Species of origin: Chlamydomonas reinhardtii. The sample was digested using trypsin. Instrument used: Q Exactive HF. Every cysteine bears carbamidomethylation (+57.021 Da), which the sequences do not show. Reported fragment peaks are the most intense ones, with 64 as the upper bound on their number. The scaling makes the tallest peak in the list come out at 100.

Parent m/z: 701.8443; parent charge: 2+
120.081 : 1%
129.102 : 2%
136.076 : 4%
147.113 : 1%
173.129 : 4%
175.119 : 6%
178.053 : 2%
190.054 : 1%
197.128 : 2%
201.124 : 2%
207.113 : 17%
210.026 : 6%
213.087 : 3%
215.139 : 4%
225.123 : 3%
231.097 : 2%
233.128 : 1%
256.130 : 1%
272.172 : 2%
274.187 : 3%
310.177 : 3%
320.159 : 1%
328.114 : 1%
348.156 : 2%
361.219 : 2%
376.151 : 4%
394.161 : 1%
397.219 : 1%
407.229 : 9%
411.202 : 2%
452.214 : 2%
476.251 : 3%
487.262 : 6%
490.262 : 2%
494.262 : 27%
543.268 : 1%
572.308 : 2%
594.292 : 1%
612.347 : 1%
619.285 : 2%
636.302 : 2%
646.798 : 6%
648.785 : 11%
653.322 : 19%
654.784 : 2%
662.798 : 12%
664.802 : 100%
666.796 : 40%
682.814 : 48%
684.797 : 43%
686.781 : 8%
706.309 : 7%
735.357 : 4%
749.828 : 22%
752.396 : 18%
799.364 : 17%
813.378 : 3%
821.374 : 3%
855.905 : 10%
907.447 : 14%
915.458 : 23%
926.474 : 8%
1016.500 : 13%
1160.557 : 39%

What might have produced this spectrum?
{"ELGSTYVYESVR": "near certain"}

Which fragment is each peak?
175.119 is y1; 274.187 is y2; 361.219 is y3; 490.262 is y4; 653.322 is y5; 752.396 is y6; 915.458 is y7; 1016.500 is y8; 1160.557 is y10; 636.302 is y5-NH3; 543.268 is y9-H2O^2+; 225.123 is b2-H2O; 215.139 is a2; 136.076 is imm(Y)

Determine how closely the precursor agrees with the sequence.
Since the calculated m/z is 701.8461, the error works out to -2.5 ppm.